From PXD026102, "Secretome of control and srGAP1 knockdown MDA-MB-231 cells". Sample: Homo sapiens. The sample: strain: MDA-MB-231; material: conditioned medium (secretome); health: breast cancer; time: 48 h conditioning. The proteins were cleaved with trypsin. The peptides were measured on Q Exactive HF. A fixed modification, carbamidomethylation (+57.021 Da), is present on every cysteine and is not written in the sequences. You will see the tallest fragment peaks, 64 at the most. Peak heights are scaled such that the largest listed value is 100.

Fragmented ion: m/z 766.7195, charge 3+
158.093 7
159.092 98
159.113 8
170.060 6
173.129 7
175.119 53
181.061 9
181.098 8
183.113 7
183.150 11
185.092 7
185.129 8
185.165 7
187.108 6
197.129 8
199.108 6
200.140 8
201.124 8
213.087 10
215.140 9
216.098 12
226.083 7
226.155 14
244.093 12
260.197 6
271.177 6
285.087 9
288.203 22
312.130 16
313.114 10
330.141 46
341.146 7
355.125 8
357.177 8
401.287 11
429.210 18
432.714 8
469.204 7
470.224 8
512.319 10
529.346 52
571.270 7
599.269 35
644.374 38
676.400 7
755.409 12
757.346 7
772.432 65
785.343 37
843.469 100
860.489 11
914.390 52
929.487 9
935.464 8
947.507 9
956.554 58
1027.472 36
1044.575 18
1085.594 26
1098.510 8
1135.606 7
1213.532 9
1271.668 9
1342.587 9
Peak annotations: 843.469 is y7 | 159.092 is imm(W) | 772.432 is y6 | 956.554 is y8 | 175.119 is y1 | 529.346 is y4 | 330.141 is b3 | 644.374 is y5 | 785.343 is internal-PKDEEW | 1027.472 is b9 | 599.269 is internal-PKDEE | 1085.594 is y9 | 288.203 is y2 | 429.210 is b4 | 312.130 is b3-H2O | 226.155 is internal-PK | 216.098 is internal-SQ | 755.409 is y6-NH3 | 244.093 is internal-QD | 401.287 is y3 | 313.114 is b3-NH3 | 512.319 is y4-NH3 | 1271.668 is y10 | 1342.587 is b11 | 470.224 is internal-PKDE | 935.464 is y15++ | 185.129 is internal-LA | 357.177 is internal-DQL | 197.129 is internal-VP | 158.093 is y1-NH3 | 271.177 is y2-NH3
Sequence: NSQVPKDEEWELAQDQLIR [99%]
Formula: C99H156N28O35
Calculated monoisotopic mass: 2297.1288 Da
Intensity explained: 73%
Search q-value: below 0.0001
From protein: Polypeptide N-acetylgalactosaminyltransferase 6 (GALNT6, Q8NCL4)
Residues: 572-590
Measured neutral mass: 2297.137 Da
Order not shown by the fragments: N1-Q3, P5-E9